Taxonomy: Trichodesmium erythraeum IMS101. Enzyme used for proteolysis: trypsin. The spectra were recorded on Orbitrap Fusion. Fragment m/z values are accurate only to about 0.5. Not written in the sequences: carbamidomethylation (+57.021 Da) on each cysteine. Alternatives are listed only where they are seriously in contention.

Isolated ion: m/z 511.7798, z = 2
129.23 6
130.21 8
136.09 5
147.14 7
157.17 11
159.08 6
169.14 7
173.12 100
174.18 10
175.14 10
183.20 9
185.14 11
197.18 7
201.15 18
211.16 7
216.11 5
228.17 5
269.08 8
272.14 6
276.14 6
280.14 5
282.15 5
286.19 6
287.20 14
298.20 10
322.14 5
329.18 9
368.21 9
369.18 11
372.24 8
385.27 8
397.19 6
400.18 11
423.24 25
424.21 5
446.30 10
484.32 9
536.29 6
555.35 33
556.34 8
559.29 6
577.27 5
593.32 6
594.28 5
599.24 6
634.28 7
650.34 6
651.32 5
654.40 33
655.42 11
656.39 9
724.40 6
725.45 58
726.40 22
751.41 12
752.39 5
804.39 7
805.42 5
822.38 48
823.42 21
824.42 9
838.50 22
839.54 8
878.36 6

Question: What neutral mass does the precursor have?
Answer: Taking the proton mass 1.00728 off the m/z and then multiplying by 2 gives 1021.545 Da.

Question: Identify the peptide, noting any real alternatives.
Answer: SIATNIFEK, probability 99%

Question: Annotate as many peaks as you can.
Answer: 147.14 y1 | 276.14 y2 | 423.24 y3 | 536.29 y4 | 650.34 y5 | 751.41 y6 | 822.38 y7 | 201.15 b2 | 272.14 b3 | 804.39 y7-H2O | 183.20 b2-H2O | 173.12 a2 | 424.21 y3 M+1 | 752.39 y6 M+1 | 823.42 y7 M+1

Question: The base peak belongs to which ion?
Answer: Ion: a2. m/z: 173.12. Corresponds to the first 2 residues (SI), charge 1+, minus CO.

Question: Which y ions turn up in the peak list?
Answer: y1, y2, y3, y4, y5, y6 and y7.